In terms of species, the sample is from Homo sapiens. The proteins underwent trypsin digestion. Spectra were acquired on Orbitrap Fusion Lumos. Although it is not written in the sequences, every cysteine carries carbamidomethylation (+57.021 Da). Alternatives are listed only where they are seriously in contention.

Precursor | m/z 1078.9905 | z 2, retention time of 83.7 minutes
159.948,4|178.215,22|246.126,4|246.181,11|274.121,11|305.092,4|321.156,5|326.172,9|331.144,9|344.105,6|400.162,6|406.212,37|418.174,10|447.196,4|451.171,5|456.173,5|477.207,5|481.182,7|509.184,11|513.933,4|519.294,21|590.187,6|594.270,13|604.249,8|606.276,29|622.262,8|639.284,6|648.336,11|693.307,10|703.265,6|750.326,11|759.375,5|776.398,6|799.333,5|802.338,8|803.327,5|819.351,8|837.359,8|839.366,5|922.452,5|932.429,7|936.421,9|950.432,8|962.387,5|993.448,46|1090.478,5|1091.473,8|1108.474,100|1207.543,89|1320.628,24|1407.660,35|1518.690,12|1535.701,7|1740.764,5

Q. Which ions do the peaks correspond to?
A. y2 +VK = 246.181 | y3 +C = 406.212 | y4 +I = 519.294 | y5 +E = 648.336 | y6 +Q = 776.398 | y7 +C = 936.421 | y8 +G = 993.448 | y9 +N[Deamidated] = 1108.474 | y10 +V = 1207.543 | y11 +I = 1320.628 | y12 +S = 1407.660 | y13 +Q = 1535.701 | b2 +LC = 274.121 | b3 +G = 331.144 | b4 +S = 418.174 | b6 +GF = 622.262 | b7 +Q = 750.326 | b8 +S = 837.359 | b9 +I = 950.432 | y6-NH3 = 759.375 | y9-H2O = 1090.478 | y13-NH3 = 1518.690 | b4-H2O = 400.162 | b6-H2O = 604.249 | b8-H2O = 819.351 | b9-H2O = 932.429 | a2 = 246.126 | a6 = 594.270 | internal-CGS = 305.092

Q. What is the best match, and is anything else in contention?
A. LCGSGFQSIVN[Deamidated]GCQEICVK [0.99]

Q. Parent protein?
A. 3-ketoacyl-CoA thiolase, mitochondrial (ACAA2, P42765), residues 91 to 109.